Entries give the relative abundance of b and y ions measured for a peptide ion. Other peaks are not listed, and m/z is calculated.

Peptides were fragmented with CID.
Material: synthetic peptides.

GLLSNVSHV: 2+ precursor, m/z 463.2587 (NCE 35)
- 171.11 (17) = b2,
- 221.13 (1) = y4^2,
- 255.15 (12) = y2,
- 278.15 (1) = y5^2,
- 284.20 (27) = b3,
- 321.66 (1) = y6^2,
- 342.18 (37) = y3,
- 371.23 (13) = b4,
- 378.21 (100) = y7^2,
- 404.72 (10) = b8^2,
- 434.75 (1) = y8^2,
- 441.25 (24) = y4,
- 485.27 (5) = b5,
- 555.29 (26) = y5,
- 584.34 (14) = b6,
- 642.32 (95) = y6,
- 671.37 (7) = b7,
- 755.40 (62) = y7,
- 808.43 (6) = b8,
- 868.49 (1) = y8

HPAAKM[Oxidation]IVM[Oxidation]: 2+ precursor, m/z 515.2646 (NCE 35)
- 166.05 (8) = y1,
- 189.10 (1) = b4^2,
- 235.12 (36) = b2,
- 253.15 (1) = b5^2,
- 265.12 (3) = y2,
- 306.16 (1) = b3,
- 327.17 (1) = y5^2,
- 362.69 (1) = y6^2,
- 377.19 (2) = b4,
- 378.21 (1) = y3,
- 383.21 (1) = b7^2,
- 432.74 (16) = b8^2,
- 446.74 (100) = y8^2,
- 505.29 (1) = b5,
- 525.24 (1) = y4,
- 652.32 (1) = b6,
- 653.34 (2) = y5,
- 724.37 (5) = y6,
- 765.41 (2) = b7,
- 795.41 (30) = y7,
- 864.48 (12) = b8,
- 892.46 (12) = y8

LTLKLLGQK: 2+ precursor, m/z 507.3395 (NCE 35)
- 147.11 (5) = y1,
- 215.14 (17) = b2,
- 223.14 (1) = y4^2,
- 275.17 (5) = y2,
- 285.20 (1) = b5^2,
- 328.22 (2) = b3,
- 332.19 (49) = y3,
- 341.75 (1) = b6^2,
- 343.73 (6) = y6^2,
- 370.26 (1) = b7^2,
- 400.27 (100) = y7^2,
- 434.29 (5) = b8^2,
- 445.28 (39) = y4,
- 450.80 (93) = y8^2,
- 456.32 (86) = b4,
- 558.36 (91) = y5,
- 569.40 (20) = b5,
- 682.49 (36) = b6,
- 686.46 (72) = y6,
- 739.51 (11) = b7,
- 799.54 (88) = y7,
- 867.57 (35) = b8,
- 900.59 (8) = y8